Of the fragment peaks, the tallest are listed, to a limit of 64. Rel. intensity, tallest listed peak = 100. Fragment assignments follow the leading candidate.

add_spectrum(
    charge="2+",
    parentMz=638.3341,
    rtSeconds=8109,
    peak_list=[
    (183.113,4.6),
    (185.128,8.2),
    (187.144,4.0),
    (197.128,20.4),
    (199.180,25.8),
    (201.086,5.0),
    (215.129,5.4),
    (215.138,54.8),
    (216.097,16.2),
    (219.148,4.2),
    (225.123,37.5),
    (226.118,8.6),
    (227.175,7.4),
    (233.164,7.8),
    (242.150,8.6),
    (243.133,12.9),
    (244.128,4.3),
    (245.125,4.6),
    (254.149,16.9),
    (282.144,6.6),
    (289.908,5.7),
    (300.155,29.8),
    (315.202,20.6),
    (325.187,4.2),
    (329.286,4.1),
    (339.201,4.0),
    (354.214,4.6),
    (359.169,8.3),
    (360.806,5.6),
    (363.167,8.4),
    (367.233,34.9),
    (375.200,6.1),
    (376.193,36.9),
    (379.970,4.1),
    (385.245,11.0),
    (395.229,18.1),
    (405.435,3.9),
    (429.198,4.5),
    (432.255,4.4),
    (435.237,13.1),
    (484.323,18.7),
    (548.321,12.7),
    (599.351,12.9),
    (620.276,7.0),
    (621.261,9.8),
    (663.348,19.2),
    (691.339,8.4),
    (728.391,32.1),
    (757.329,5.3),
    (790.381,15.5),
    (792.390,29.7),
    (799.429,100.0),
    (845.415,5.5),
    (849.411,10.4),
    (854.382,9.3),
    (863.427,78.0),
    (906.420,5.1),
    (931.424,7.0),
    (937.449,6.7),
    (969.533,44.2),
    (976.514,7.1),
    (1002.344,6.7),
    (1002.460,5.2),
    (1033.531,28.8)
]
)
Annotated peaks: 435.237 -> y3, 548.321 -> y4, 663.348 -> y5, 792.390 -> y6, 863.427 -> y7, 976.514 -> y8, 1033.531 -> y9, 243.133 -> b2, 300.155 -> b3, 484.323 -> y4-CH4SO, 599.351 -> y5-CH4SO, 728.391 -> y6-CH4SO, 799.429 -> y7-CH4SO, 845.415 -> y7-H2O, 969.533 -> y9-CH4SO, 225.123 -> b2-H2O, 282.144 -> b3-H2O, 395.229 -> b4-H2O, 215.138 -> a2, 242.150 -> GIA internal, 429.198 -> IAED internal
Plausible peptides:
1) ELGIAEDILM[Oxidation]R 99%
Modified residues: oxidation on M10; Elemental formula: C54H94N14O19S; Theoretical neutral mass: 1274.6540 Da; Precursor mass error: -0.3 ppm; Matched intensity: 59%; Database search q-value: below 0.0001; Protein: GMP synthase [glutamine-hydrolyzing] (guaA, Q8KFZ5)

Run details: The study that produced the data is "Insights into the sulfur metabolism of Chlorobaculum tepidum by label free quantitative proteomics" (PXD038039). Taxonomy: Chlorobaculum tepidum TLS. Recorded for this sample: material: whole cell lysate; time: 40 hours post incubation. Enzyme used for proteolysis: trypsin. Ions fragmented via HCD.